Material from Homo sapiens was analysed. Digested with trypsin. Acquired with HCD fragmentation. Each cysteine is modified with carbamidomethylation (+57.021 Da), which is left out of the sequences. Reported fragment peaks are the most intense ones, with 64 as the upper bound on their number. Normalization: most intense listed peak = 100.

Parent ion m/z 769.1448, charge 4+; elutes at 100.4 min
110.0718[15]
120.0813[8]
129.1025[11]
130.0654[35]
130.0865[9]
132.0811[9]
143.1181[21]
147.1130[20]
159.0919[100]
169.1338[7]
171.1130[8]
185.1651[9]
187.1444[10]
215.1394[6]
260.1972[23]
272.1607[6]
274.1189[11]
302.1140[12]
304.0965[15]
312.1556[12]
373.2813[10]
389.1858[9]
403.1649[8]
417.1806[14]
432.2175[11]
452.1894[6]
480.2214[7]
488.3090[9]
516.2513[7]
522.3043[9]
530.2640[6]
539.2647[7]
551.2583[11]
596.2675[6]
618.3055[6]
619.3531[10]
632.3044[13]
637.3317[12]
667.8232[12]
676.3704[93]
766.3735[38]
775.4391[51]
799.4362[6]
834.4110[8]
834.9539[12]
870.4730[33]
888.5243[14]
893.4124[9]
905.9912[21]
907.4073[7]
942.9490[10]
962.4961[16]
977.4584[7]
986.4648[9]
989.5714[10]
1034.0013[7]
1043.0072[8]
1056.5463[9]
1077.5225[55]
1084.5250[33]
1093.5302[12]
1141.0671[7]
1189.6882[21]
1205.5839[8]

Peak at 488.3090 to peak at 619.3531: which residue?
The residue matching the gap of 131.0441 is methionine (M), residue mass 131.0405.

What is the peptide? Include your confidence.
* GITLHDEPVDWAAAGDHVSLTLVGMDIIK, almost certain, 99%

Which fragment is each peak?
W immonium	159.0919
y6	676.3704
b10	1077.5225
y7	775.4391
b7	766.3735
y17++	870.4730
b21-H2O++	1084.5250
y2	260.1972
y18++	905.9912
a2	143.1181
y11	1189.6882
y1	147.1130
b9	962.4961
int. GMD	304.0965
H immonium	110.0718
int. GMDI	417.1806
y8	888.5243
b11++	632.3044
b12++	667.8232
b21++	1093.5302
y16++	834.9539
b6	637.3317
int. DW	302.1140
int. PVD	312.1556
int. DW-CO	274.1189
y1-H2O	129.1025
b8++	432.2175
b18++	942.9490
y3	373.2813
y5	619.3531
y9	989.5714
y3++	187.1444
y1-NH3	130.0865
b19++	986.4648
b17++	893.4124
b5	522.3043
y4	488.3090
y20++	1056.5463
b2	171.1130
b20++	1043.0072
int. VGMD	403.1649
b19-H2O++	977.4584
b10++	539.2647
b22-H2O++	1141.0671
b20-H2O++	1034.0013
b3	272.1607
y15++	799.4362
int. IT	215.1394
b10-H2O++	530.2640

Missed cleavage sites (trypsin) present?
No.

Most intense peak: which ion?
m/z 159.0919 = W immonium; the immonium ion of tryptophan.